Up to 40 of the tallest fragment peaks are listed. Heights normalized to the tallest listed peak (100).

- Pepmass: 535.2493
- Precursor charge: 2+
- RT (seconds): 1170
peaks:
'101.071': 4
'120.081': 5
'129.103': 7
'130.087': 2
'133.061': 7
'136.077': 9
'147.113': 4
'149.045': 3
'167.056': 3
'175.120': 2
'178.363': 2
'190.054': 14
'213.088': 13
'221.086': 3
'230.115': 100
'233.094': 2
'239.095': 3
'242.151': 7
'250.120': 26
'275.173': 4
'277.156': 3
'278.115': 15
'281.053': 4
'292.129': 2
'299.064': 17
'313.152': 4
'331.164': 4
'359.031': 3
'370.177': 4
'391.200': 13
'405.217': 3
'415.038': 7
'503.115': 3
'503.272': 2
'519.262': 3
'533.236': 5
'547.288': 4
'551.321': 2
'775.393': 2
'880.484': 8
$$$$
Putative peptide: NYLQYGTPN
Estimated probability: 99%
Modified residues: none
Elemental formula: C48H68N12O16
Calculated monoisotopic mass: 1068.4876 Da
Precursor mass error: -3.3 ppm
Explained intensity: 68%
Bond coverage: 6 of 8
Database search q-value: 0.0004
From protein: Beta-defensin 129 (DEFB129, Q9H1M3)
Location: 65-73
Cleavage: one end was not made by the enzyme
Marked peaks: 101.071 is imm Q | 133.061 is y1 | 136.077 is imm Y | 213.088 is y2-NH3 | 230.115 is y2 | 242.151 is internal LQ | 250.120 is a2 | 277.156 is internal YL | 278.115 is b2 | 292.129 is internal QY | 313.152 is y3-H2O | 331.164 is y3 | 370.177 is y4-H2O | 391.200 is b3 | 405.217 is internal YLQ | 519.262 is b4 | 533.236 is y5-H2O

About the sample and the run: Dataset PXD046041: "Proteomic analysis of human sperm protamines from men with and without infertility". The sample was obtained from Homo sapiens. Experimental condition: material: sperm; extract: acid-extracted protamines, gel bands of protamine 1 and 2. Proteins were proteolysed with trypsin. Measurements were performed with Orbitrap Fusion Lumos as the instrument.